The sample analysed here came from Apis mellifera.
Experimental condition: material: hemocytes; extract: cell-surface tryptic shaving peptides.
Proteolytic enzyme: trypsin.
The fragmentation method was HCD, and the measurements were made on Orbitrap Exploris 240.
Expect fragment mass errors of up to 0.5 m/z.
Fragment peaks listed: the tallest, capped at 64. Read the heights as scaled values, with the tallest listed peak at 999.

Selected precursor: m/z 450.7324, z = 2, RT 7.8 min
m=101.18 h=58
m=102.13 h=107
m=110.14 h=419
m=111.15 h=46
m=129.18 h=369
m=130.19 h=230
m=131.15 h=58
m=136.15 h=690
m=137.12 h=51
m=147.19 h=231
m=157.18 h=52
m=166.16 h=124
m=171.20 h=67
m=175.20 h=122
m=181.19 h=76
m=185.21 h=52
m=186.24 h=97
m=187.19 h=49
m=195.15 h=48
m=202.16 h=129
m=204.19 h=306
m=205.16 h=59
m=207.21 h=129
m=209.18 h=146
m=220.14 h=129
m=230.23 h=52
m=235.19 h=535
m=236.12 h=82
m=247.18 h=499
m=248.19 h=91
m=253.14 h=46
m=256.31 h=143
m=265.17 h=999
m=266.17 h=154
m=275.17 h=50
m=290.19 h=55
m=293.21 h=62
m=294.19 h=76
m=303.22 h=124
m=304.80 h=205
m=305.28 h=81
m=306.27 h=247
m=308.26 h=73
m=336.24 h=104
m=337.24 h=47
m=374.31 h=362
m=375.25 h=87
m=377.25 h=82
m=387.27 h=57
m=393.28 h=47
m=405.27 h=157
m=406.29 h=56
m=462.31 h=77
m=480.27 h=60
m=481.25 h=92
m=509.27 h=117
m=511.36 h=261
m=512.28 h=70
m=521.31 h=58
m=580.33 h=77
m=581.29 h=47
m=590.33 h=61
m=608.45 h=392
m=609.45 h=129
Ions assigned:
147.19,y1
204.19,y2
303.22,y3
374.31,y4
511.36,y5
256.31,y5^2
608.45,y6
304.80,y6^2
293.21,b2
129.18,y1-H2O
186.24,y2-H2O
275.17,b2-H2O
509.27,b4-H2O
580.33,b5-H2O
102.13,a1
265.17,a2
110.14,imm. H
136.15,imm. Y
375.25,y4+i
512.28,y5+i
609.45,y6+i
Interpretation: EYPHAVGK
Conf.: 0.99
Mods: none; Theoretical neutral mass: 899.4501 Da; Precursor error: +0.1 ppm; Matched intensity: 54%; Bonds covered: 6 of 7